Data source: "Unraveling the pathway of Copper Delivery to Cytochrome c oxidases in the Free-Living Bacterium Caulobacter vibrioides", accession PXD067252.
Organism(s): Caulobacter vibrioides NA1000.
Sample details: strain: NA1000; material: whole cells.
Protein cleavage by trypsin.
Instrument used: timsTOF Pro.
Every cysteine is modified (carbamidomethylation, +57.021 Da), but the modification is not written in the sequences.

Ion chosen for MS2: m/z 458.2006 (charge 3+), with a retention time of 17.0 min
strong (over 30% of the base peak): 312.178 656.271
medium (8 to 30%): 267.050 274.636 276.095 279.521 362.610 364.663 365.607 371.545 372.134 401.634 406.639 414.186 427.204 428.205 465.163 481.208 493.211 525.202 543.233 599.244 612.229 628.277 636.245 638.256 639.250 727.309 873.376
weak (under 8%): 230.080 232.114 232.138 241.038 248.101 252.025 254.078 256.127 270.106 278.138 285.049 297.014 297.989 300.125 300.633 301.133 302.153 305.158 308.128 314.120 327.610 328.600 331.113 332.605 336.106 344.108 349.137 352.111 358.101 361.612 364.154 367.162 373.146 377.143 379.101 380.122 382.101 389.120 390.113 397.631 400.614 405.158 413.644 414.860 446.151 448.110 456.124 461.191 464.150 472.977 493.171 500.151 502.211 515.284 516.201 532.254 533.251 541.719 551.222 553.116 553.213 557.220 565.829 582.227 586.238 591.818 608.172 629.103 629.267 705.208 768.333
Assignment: NPGTEFAGGDDHR [very high, 99%]
PTMs: none; Formula: C56H81N19O22; Share of listed intensity explained: 35%; Bond coverage: 6 of 12; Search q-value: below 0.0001; Species: Caulobacter vibrioides
Ion assignments:
| m/z | ion |
|---|---|
| 656.271 | y6+ |
| 312.178 | y2+ |
| 727.309 | y7+ |
| 481.208 | b5-H2O+ |
| 638.256 | y6-H2O+ |
| 493.211 | y9-H2O++ |
| 628.277 | b6-H2O+ |
| 639.250 | y6-NH3+ |
| 599.244 | y5+ |
| 525.202 | y4-NH3+ |
| 427.204 | y3+ |
| 582.227 | y5-NH3+ |
| 629.267 | b6-NH3+ |
| 502.211 | y9++ |
| 300.125 | y5++ |
| 256.127 | internal PGT |
| 364.154 | y7++ |